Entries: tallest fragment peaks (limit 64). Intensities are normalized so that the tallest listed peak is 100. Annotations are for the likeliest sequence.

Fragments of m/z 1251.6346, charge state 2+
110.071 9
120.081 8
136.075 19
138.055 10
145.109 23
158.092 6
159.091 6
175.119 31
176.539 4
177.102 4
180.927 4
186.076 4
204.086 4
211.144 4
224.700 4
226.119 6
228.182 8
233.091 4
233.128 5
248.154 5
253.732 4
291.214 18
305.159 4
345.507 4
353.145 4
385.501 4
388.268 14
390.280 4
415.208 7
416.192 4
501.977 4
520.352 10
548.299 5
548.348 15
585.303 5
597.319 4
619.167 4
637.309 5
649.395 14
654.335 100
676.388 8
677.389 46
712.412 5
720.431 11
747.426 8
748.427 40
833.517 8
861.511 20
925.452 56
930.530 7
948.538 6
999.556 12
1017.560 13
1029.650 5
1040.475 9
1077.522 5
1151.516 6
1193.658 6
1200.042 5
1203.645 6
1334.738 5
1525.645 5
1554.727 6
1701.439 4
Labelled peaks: 175.119 = y1 +R, 597.319 = y4 +FQF, 654.335 = y5 +G, 925.452 = y8 +GVD, 1040.475 = y9 +D, 1554.727 = y13, 548.348 = b2 +[iTRAQ4plex]-MK[iTRAQ4plex], 677.389 = b3 +E, 748.427 = b4 +A, 861.511 = b5 +L, 948.538 = b6 +S, 1334.738 = b9 +SWL, 158.092 = y1-NH3, 305.159 = y2-NH3, 637.309 = y5-NH3, 1151.516 = y10-NH3, 930.530 = b6-H2O, 1017.560 = b7-H2O, 1203.645 = b8-H2O, 248.154 = a1, 520.352 = a2, 649.395 = a3, 720.431 = a4, 833.517 = a5, 120.081 = imm. F, 159.091 = imm. W, 145.109 = intact tag
Plausible peptides:
* [iTRAQ4plex]-MK[iTRAQ4plex]EALSSWLQDGVDGFQFR, 99%
Modified residues: an iTRAQ 4-plex tag on the N-terminus and an iTRAQ 4-plex tag on K2
Elemental formula: C107[13C]6H172N28[15N]2O32S
Theoretical neutral mass: 2501.2617 Da
Precursor error: -2.8 ppm
Intensity explained: 67%
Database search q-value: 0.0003
Species: Mus musculus
Observed mass: 2501.255 Da
Order not shown by the fragments: M1-K2, S7-L9, G12-D14, F16-F18

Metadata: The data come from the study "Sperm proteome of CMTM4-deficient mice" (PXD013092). This one is from Mus musculus. Experimental condition: material: sperm; itraq mix: Cmtm4 knockout and wild type. The protein sample was treated with trypsin for digestion. Which instrument? Q Exactive.